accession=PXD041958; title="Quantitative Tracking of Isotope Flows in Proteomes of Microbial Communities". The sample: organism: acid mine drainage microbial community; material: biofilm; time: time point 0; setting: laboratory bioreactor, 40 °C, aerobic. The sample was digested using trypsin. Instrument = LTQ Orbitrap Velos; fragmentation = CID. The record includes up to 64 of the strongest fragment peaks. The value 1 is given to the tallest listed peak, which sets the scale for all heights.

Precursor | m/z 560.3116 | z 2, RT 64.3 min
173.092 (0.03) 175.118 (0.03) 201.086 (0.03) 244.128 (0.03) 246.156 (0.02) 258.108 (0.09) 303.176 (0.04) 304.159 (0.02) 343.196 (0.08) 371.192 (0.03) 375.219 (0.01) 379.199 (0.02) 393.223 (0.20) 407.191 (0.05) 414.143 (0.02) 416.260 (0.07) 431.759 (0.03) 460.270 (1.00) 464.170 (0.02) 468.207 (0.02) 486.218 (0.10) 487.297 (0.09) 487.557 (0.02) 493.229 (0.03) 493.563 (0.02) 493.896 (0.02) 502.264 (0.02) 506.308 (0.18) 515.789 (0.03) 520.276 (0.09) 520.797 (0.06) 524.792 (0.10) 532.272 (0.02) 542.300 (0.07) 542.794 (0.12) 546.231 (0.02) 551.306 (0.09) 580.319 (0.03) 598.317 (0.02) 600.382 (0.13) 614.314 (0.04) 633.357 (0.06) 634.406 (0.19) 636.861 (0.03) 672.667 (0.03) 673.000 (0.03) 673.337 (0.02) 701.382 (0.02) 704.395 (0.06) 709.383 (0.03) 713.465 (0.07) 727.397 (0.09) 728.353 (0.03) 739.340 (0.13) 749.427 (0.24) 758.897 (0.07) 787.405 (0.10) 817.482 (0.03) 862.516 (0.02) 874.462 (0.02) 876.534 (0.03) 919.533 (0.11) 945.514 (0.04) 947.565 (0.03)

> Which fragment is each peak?
175.118  y(1)
246.156  y(2)
393.223  y(3)
506.308  y(4)
634.406  y(5)
749.427  y(6)
375.219  y(6)^2+
862.516  y(7)
431.759  y(7)^2+
919.533  y(8)
460.270  y(8)^2+
524.792  y(9)^2+
201.086  b(2)
258.108  b(3)
371.192  b(4)
486.218  b(5)
614.314  b(6)
727.397  b(7)
874.462  b(8)
515.789  y(9)-H2O^2+
468.207  b(5)-H2O
709.383  b(7)-H2O
173.092  a(2)
343.196  a(4)
551.306  p-H2O^2+
244.128  DK internal

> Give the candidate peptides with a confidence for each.
1) AEGLDKIFAR 0.99

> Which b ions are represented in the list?
b2, b3, b4, b5, b6, b7 and b8.